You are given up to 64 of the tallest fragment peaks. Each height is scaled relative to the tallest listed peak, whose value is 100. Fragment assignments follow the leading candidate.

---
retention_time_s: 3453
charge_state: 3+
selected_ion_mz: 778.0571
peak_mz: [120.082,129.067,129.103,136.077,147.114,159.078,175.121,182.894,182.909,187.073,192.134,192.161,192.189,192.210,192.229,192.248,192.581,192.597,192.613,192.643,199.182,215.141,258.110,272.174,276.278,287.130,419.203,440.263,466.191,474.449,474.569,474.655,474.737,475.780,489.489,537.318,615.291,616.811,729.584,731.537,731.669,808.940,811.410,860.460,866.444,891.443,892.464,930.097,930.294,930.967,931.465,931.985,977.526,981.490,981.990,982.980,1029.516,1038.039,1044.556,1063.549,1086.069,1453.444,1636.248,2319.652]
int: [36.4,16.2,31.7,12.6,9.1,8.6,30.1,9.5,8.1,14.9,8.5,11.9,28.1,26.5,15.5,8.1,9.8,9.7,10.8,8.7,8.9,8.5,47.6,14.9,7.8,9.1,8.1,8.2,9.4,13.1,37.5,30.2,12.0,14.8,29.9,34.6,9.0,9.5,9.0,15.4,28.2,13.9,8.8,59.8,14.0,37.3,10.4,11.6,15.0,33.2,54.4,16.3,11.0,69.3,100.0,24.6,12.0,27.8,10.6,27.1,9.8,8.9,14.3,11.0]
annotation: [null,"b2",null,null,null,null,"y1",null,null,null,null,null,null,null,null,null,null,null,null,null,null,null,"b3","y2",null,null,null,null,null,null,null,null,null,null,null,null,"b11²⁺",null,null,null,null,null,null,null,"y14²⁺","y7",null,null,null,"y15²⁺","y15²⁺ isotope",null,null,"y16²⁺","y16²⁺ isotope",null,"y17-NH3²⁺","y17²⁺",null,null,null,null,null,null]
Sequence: AGELTEDEVERVITIM(diox)QNPR (90%)
Modified residues: dioxidation on M16
Chemical formula: C96H162N28O37S
Mass error: +5.1 ppm
Bond coverage: 9 of 19
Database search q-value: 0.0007
Species: Homo sapiens
Measured neutral mass: 2331.149 Da

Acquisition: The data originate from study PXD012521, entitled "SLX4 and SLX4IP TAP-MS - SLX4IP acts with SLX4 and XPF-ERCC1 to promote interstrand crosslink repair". The biological material was derived from Homo sapiens. Recorded for this sample: strain: HEK293T; material: cells; treatment: untreated; extract: tandem affinity purification (streptavidin and S-protein beads). For digestion, trypsin was used. These are HCD spectra acquired on Q Exactive.